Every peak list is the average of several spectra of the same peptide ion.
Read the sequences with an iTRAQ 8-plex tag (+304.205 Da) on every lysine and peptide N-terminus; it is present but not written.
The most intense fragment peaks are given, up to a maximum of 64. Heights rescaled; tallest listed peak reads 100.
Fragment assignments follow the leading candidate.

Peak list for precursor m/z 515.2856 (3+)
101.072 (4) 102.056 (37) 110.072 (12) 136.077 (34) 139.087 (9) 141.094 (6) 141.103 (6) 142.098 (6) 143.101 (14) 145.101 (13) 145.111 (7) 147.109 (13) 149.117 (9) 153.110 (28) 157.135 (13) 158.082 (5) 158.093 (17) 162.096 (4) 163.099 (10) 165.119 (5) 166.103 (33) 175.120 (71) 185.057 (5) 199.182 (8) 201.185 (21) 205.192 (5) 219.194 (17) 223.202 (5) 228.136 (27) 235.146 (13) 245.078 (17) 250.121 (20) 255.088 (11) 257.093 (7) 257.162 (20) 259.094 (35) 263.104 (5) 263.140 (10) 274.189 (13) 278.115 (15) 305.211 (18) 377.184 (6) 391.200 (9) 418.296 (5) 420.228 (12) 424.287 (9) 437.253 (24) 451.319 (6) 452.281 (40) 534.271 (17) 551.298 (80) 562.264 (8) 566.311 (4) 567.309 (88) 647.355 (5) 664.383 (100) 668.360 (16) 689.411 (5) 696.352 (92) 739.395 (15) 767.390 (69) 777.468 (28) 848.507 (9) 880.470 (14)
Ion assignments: y1 +R 175.120, y2 +V 274.189, y3 +Y 437.253, y4 +N 551.298, y5 +I 664.383, y6 +I 777.468, y7 +A 848.507, b1 +F 452.281, b2 +D 567.309, b3 +E 696.352, b4 +A 767.390, b5 +I 880.470, y1-NH3 158.093, y2-NH3 257.162, y3-NH3 420.228, y4-NH3 534.271, y5-NH3 647.355, a1 424.287, a3 668.360, a4 739.395, int. IN 228.136, int. YV-CO 235.146, int. DE 245.078, int. NY-CO 250.121, int. YV 263.140, int. NY 278.115, int. NYV 377.184, int. INY 391.200, Imm-E 102.056, Imm-Y 136.077, cleaved tag 305.211
Best match: FDEAIINYVR [secure, 99%]
Modified residues: only the fixed ones; Chemical formula: C64[13C]7H110N17[15N]O20; Theoretical neutral mass: 1542.8349 Da; Share of listed intensity explained: 73%; Backbone bonds with an ion: 9 of 9; Protein match: Cell shape-determining protein MreB (mreB, P0A9X4); Location: 194-203; Taxon: Escherichia coli

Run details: The sample derives from Escherichia coli. Precursors were fragmented using HCD.